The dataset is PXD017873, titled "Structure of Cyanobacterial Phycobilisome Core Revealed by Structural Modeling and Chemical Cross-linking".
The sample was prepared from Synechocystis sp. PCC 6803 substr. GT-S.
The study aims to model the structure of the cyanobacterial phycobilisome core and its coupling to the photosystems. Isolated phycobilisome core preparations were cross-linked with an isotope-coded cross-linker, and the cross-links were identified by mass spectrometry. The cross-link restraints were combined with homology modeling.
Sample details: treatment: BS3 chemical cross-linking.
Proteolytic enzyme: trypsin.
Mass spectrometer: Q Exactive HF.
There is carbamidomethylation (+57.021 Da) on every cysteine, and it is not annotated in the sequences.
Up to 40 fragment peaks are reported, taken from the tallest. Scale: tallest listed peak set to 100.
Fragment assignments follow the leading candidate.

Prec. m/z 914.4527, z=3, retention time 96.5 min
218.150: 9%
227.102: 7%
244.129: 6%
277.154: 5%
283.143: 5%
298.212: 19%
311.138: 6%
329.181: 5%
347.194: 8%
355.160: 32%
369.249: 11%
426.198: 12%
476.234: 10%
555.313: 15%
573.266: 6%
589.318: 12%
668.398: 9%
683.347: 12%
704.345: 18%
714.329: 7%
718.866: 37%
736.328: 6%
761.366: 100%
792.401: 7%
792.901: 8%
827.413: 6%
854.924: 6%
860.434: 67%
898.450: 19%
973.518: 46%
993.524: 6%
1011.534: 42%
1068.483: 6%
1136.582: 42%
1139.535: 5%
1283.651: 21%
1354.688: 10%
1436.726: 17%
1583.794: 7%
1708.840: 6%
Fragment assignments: 218.150 y2 +AK; 347.194 y3 +E; 476.234 y4 +E; 589.318 y5 +I; 704.345 y6 +D; 761.366 y7 +G; 860.434 y8 +V; 973.518 y9 +L; 1136.582 y10 +Y; 1283.651 y11 +F; 1354.688 y12 +A; 1708.840 y15 +PEQ; 854.924 y15²⁺; 298.212 b3 +AIL; 369.249 b4 +A; 555.313 b6 +GE; 668.398 b7 +L; 329.181 y3-H2O; 227.102 internal-PE; 277.154 internal-YL; 283.143 internal-FY-CO; 311.138 internal-FY; 355.160 internal-PEQ; 426.198 internal-PEQA; 573.266 internal-PEQAF; 736.328 internal-PEQAFY
Sequence: AILAGELDDLPEQAFYLVGDIEEAK with a sodium ion in place of a proton (+21.982 Da) (unlocalised)
Confidence: fairly high
Taxon: Synechocystis sp.
Neutral mass: 2740.336 Da